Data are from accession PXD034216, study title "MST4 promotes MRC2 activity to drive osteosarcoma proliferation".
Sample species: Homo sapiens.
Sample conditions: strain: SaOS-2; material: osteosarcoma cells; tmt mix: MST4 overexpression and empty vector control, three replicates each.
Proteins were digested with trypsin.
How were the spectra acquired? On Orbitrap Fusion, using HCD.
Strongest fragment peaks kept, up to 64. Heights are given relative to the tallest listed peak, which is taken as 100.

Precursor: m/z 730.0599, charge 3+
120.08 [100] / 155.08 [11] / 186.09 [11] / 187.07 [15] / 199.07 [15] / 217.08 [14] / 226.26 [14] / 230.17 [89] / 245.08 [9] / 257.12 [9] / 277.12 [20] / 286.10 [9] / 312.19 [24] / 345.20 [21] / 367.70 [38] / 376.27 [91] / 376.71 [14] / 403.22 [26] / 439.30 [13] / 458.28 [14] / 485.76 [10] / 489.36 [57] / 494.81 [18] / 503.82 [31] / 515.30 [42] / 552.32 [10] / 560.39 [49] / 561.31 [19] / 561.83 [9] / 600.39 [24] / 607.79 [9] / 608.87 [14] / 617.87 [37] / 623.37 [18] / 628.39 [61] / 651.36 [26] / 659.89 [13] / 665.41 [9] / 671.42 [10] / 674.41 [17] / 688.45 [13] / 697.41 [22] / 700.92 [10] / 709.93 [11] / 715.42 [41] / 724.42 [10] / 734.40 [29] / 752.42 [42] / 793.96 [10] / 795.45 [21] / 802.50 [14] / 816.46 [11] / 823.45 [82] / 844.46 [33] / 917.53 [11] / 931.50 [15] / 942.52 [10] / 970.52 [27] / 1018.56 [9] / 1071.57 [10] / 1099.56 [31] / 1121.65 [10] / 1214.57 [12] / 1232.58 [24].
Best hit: [+229.1629]-GPD[-18.0106]GLTAFEATDNQAIK[+229.1629]
Conf.: medium, 80%
Competing matches: [+229.1629]-GPDGLT[-18.0106]AFEATDNQAIK[+229.1629] - very low, 5%
Protein match: Myotrophin (MTPN, P58546)
Position in protein: 98-114
Species: Homo sapiens
Annotated peaks (first sequence):
ion	m/z
y1	376.27
y2	489.36
y3	560.39
y4	688.45
y5	802.50
y6	917.53
y7	1018.56
b5	651.36
b6	752.42
b7	823.45
b8	970.52
b9	1099.56
y4-NH3	671.42
b6-H2O	734.40
a5	623.37
a7	795.45
a8	942.52
a9	1071.57
F immonium	120.08
cleaved tag	230.17